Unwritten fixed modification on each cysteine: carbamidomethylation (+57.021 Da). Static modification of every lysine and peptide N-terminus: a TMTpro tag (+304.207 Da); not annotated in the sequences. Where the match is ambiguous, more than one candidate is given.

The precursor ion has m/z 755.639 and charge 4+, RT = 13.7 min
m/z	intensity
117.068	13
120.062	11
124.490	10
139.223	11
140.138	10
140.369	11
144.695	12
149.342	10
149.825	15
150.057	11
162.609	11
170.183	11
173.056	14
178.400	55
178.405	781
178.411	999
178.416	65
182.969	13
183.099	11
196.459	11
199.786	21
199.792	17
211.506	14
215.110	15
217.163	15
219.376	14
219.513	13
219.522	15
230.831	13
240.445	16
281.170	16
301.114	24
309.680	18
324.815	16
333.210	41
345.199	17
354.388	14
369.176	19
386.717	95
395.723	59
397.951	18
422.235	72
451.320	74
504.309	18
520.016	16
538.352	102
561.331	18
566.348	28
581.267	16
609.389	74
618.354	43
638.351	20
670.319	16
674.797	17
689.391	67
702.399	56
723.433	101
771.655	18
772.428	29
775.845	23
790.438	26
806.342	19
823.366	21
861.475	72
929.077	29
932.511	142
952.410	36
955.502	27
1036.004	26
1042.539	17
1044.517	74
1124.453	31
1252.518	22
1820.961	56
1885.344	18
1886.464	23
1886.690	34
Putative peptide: AGAGGATAAPPSGNQNGAEGDQINASK (prob. 90%)
Formula: C112[13C]14H205N35[15N]4O46 | Calculated mass: 3018.5252 Da | Intensity explained: 22% | Backbone bonds with an ion: 11 of 26 | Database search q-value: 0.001 | Source protein: Heterogeneous nuclear ribonucleoprotein A/B (HNRNPAB, Q99729) | Protein positions: 37-63 | Species: Homo sapiens | Termini: one end was not made by the enzyme | Order not fixed by the main ion series: A1-A3, P10-I23
Fragment ions:
y1: 451.320
y2: 538.352
y3: 609.389
y4: 723.433
y18^2: 1044.517
b3: 504.309
b4: 561.331
b5: 618.354
b6: 689.391
b7: 790.438
b8: 861.475
b9: 932.511
y18-NH3^2: 1036.004
b7-H2O: 772.428
int GDQ: 301.114
int PPSGNQ: 581.267

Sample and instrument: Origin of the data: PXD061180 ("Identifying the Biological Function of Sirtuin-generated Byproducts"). This one is from Homo sapiens. Experimental condition: strain: HCT116; material: cell lysate; extract: soluble fraction after 48-58 °C heat gradient; multiplexed treatments: water control, O-acetyl-ADP-ribose, ADP-ribose, nicotinamide, NAD, AMP (1 mM each). Proteins were proteolysed with trypsin. The instrument in this experiment was Orbitrap Fusion Lumos; ions were fragmented by HCD.